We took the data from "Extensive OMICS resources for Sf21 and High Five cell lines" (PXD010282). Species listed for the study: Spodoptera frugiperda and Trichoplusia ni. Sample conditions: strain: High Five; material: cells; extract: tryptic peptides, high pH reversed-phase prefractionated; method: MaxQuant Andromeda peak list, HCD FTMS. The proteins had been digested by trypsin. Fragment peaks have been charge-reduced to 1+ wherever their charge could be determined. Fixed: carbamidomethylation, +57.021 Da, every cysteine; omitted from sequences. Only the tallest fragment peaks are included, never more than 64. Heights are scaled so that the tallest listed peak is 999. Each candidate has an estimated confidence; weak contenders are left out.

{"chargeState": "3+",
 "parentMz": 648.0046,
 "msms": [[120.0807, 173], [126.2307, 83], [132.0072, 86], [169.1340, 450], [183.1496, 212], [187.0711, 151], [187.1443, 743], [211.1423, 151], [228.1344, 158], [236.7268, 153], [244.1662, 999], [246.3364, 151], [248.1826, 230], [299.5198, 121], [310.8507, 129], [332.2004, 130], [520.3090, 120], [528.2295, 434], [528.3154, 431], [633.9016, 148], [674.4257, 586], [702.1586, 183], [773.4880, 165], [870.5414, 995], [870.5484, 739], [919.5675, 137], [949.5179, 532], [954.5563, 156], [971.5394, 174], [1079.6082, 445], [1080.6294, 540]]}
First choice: GEINPSIDDMPVAIFVPK (probable, 90%)
Mods: none
Chemical formula: C88H140N20O27S
Calculated monoisotopic mass: 1940.9918 Da
Precursor error: +0.1 ppm
Matched intensity: 40%
Assigned peaks: F immonium 120.0807, b2 187.0711, y2 244.1662, internal PSIDD 528.2295, internal PVAIF 528.3154, y6 674.4257, y7 773.4880, y8 870.5414